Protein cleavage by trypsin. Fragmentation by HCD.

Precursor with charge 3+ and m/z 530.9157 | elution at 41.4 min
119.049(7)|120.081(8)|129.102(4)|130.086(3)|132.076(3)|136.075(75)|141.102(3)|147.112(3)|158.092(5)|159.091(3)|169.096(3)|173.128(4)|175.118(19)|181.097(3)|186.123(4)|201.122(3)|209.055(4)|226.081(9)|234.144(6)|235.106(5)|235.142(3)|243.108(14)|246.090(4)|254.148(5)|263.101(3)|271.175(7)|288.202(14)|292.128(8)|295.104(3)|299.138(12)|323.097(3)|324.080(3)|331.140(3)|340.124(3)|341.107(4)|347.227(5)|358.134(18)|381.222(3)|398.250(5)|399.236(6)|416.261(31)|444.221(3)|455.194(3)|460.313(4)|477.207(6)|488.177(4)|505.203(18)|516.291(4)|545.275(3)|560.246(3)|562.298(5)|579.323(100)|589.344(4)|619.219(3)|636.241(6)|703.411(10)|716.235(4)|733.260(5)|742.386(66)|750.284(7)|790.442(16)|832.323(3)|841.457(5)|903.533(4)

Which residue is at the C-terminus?
R, that is, arginine.

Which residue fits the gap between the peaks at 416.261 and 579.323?
Peak-to-peak difference 163.062; matches tyrosine (Y), residue mass 163.063.

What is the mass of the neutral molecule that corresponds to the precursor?
(m/z − 1.00728) × 3 = 1589.725 Da.

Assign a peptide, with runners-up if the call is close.
* NQDFMNVYYQIR	99%

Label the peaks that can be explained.
579.32 (y4) | 136.08 (Y immonium) | 742.39 (y5) | 416.26 (y3) | 175.12 (y1) | 505.20 (b4) | 358.13 (b3) | 288.20 (y2) | 243.11 (b2) | 226.08 (b2-NH3) | 292.13 (int YQ) | 120.08 (F immonium) | 750.28 (b6) | 271.18 (y2-NH3) | 477.21 (a4) | 636.24 (b5) | 399.24 (y3-NH3) | 841.46 (y6) | 158.09 (y1-NH3) | 562.30 (y4-NH3) | 733.26 (b6-NH3) | 398.25 (y3-H2O) | 235.11 (int DF-CO) | 488.18 (b4-NH3) | 341.11 (b3-NH3) | 246.09 (int MN) | 263.10 (int DF) | 455.19 (int YYQ) | 832.32 (b7-NH3) | 340.12 (b3-H2O) | 619.22 (b5-NH3)

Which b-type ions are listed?
b2, b3, b4, b5 and b6.

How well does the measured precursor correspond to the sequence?
m/z (calc) = 530.9172; error = -2.8 ppm.